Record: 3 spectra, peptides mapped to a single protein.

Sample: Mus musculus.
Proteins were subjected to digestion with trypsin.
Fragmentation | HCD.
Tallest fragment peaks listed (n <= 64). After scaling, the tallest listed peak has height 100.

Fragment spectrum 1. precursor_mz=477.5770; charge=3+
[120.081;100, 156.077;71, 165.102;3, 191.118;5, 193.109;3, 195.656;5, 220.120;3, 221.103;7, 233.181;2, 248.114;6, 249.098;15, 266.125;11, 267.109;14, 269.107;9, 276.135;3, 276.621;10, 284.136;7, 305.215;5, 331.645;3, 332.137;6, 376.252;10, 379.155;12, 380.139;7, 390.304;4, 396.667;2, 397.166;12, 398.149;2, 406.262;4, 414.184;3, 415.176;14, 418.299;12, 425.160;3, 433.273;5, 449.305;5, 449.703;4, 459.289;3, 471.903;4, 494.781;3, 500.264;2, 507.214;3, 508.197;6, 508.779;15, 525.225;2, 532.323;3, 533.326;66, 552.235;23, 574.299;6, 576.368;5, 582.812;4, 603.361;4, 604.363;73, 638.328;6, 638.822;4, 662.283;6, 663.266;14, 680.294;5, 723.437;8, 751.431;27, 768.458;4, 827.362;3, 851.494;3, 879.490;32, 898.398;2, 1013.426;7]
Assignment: (+304.21)-IDAFQHMQH (99%)
Peak assignments: 156.077 -> y1 +H, 284.136 -> y2 +Q, 415.176 -> y3 +M, 552.235 -> y4 +H, 276.621 -> y4²⁺, 680.294 -> y5 +Q, 827.362 -> y6 +F, 414.184 -> y6²⁺, 898.398 -> y7 +A, 449.703 -> y7²⁺, 1013.426 -> y8 +D, 507.214 -> y8²⁺, 418.299 -> b1 +(+304.21)-I, 533.326 -> b2 +D, 604.363 -> b3 +A, 751.431 -> b4 +F, 879.490 -> b5 +Q, 508.779 -> b6²⁺ +H, 574.299 -> b7²⁺ +M, 638.328 -> b8²⁺ +Q, 266.125 -> y2-H2O, 267.109 -> y2-NH3, 397.166 -> y3-H2O, 398.149 -> y3-NH3, 663.266 -> y5-NH3, 332.137 -> y5-NH3²⁺, 500.264 -> b6-NH3²⁺, 390.304 -> a1, 576.368 -> a3, 723.437 -> a4, 851.494 -> a5, 471.903 -> prec-NH3³⁺, 269.107 -> int. HM, 276.135 -> int. FQ, 525.225 -> int. QHMQ, 120.081 -> immonium F, 305.215 -> cleaved tag

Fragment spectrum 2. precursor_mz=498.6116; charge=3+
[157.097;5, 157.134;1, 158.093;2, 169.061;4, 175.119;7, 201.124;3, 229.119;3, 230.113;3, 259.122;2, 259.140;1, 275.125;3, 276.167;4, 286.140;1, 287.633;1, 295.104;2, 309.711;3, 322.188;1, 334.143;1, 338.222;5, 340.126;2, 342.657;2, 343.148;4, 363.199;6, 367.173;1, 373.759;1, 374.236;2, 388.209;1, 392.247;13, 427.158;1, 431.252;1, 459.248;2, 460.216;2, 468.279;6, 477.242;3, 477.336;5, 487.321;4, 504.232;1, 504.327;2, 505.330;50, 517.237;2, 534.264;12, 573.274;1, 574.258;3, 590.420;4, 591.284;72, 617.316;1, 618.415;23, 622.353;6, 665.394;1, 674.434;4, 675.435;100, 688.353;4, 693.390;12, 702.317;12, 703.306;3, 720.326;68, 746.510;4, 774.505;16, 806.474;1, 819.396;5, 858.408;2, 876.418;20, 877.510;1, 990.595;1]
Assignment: (+304.21)-SLIGVEGGNSTR (99%)
Peak assignments: 175.119 -> y1 +R, 276.167 -> y2 +T, 363.199 -> y3 +S, 477.242 -> y4 +N, 534.264 -> y5 +G, 591.284 -> y6 +G, 720.326 -> y7 +E, 819.396 -> y8 +V, 876.418 -> y9 +G, 392.247 -> b1 +(+304.21)-S, 505.330 -> b2 +L, 618.415 -> b3 +I, 675.435 -> b4 +G, 774.505 -> b5 +V, 158.093 -> y1-NH3, 259.140 -> y2-NH3, 460.216 -> y4-NH3, 517.237 -> y5-NH3, 259.122 -> y5-NH3²⁺, 573.274 -> y6-H2O, 574.258 -> y6-NH3, 287.633 -> y6-NH3²⁺, 702.317 -> y7-H2O, 703.306 -> y7-NH3, 858.408 -> y9-H2O, 487.321 -> b2-H2O, 477.336 -> a2, 590.420 -> a3, 746.510 -> a5, 157.097 -> int. GV, 201.124 -> int. VE-CO, 229.119 -> int. VE, 286.140 -> int. GVE

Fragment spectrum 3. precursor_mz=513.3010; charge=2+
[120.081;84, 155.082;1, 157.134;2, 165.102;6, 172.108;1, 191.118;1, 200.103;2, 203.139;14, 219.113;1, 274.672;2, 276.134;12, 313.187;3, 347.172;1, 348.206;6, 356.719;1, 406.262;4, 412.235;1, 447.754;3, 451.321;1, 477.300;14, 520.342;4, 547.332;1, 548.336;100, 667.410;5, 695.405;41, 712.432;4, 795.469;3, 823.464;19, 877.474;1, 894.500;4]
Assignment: (+304.21)-TAAFQAL (99%)
Peak assignments: 203.139 -> y2 +AL, 406.262 -> b1 +(+304.21)-T, 477.300 -> b2 +A, 548.336 -> b3 +A, 695.405 -> b4 +F, 823.464 -> b5 +Q, 894.500 -> b6 +A, 313.187 -> y3-H2O, 877.474 -> b6-NH3, 520.342 -> a3, 667.410 -> a4, 795.469 -> a5, 172.108 -> int. QA-CO, 191.118 -> int. AF-CO, 200.103 -> int. QA, 219.113 -> int. AF, 276.134 -> int. FQ, 347.172 -> int. AFQ, 120.081 -> immonium F

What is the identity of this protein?
Serine/threonine-protein kinase mTOR (Mtor, Q9JLN9).